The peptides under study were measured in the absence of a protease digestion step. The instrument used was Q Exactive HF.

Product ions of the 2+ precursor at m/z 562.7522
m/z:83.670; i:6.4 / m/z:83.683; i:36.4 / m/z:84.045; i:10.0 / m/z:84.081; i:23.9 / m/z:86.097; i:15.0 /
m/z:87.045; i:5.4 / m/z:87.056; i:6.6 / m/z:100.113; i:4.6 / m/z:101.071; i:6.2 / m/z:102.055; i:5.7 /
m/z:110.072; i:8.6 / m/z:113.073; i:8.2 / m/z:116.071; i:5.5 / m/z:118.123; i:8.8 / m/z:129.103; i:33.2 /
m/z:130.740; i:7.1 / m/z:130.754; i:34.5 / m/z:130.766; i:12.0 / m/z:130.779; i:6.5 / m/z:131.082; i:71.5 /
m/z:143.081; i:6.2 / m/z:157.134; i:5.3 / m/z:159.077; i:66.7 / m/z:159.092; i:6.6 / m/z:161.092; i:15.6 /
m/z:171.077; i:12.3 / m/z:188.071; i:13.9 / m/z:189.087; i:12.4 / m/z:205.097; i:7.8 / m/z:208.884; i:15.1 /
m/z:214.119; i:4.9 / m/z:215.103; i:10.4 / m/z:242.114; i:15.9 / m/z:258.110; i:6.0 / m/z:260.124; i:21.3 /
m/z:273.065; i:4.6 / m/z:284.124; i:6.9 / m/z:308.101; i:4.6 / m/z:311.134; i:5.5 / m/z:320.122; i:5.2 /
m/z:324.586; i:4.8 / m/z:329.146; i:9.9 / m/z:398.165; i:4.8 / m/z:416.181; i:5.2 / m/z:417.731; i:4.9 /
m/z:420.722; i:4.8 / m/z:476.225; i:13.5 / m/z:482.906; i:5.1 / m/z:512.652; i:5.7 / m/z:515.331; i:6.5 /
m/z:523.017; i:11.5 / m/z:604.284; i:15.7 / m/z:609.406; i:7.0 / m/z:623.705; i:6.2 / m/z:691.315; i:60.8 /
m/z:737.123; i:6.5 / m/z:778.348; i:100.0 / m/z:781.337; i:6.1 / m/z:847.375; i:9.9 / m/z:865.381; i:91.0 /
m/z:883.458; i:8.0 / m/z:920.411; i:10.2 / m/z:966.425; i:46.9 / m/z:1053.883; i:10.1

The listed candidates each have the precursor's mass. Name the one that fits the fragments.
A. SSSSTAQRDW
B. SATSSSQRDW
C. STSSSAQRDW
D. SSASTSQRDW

B
Matching b and y ions: 5 for A, 11 for B, 6 for C and 6 for D.

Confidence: near certain, 99%
Ion assignments: y1 (205.10), y2 (320.12), y3 (476.23), y4 (604.28), y5 (691.32), y6 (778.35), y7 (865.38), y8 (966.43), b2 (159.08), b3 (260.12), b9 (920.41), y7-H2O (847.38), b3-H2O (242.11), b4-H2O (329.15), b5-H2O (416.18), a2 (131.08), internal-TS-CO (161.09), internal-TS-H2O (171.08), internal-TS (189.09), imm. Q-NH3 (84.05), imm. Q (101.07), imm. W (159.09)